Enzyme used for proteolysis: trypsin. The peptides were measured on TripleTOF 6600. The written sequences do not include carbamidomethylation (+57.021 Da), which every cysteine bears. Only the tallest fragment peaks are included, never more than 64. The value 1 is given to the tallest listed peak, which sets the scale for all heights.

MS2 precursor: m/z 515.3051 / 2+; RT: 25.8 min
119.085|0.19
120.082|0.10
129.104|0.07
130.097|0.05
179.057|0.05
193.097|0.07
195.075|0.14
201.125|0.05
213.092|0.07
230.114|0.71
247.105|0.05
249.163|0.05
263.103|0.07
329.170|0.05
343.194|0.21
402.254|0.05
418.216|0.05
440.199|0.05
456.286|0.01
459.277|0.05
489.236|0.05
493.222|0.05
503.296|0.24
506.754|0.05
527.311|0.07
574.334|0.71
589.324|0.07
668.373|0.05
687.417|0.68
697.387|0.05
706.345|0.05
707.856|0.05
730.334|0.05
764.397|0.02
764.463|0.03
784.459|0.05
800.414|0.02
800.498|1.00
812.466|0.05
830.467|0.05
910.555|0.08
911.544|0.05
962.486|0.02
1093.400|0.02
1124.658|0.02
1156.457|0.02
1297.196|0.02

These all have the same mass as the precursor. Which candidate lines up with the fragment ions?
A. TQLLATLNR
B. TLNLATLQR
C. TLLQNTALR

Option A.

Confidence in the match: very strong, 99%
Fragment annotation: 402.254 y3; 503.296 y4; 574.334 y5; 687.417 y6; 800.498 y7; 230.114 b2; 343.194 b3; 456.286 b4; 527.311 b5; 910.555 y8-H2O; 911.544 y8-NH3